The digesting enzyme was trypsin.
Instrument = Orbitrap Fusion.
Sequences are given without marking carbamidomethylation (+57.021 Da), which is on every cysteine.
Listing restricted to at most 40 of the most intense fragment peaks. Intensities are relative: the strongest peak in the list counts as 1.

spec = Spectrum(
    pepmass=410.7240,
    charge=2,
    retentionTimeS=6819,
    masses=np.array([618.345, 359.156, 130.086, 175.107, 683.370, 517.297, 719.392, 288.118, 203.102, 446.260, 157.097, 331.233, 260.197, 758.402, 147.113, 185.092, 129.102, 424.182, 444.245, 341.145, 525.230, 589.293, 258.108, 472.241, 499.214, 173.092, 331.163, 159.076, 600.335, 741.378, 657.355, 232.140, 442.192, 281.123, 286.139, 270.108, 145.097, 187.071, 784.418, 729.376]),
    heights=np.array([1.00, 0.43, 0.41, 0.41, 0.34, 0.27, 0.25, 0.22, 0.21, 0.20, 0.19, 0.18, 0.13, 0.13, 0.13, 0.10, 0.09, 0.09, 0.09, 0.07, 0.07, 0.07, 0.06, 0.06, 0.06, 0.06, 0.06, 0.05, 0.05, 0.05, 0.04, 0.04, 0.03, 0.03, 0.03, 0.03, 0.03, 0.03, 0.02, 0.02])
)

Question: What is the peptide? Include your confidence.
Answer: TTTADAIK
Match confidence: 0.99
Close rivals: none

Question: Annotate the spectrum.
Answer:
- 129.10: y1-H2O
- 130.09: y1-NH3
- 145.10: internal TA-CO
- 147.11: y1
- 159.08: internal AD-CO
- 173.09: internal TA
- 175.11: a2
- 185.09: b2-H2O
- 187.07: internal AD
- 203.10: b2
- 258.11: internal ADA
- 260.20: y2
- 270.11: internal TAD-H2O
- 286.14: b3-H2O
- 288.12: internal TAD
- 331.23: y3
- 359.16: internal TADA
- 446.26: y4
- 517.30: y5
- 600.34: y6-H2O
- 618.35: y6
- 719.39: y7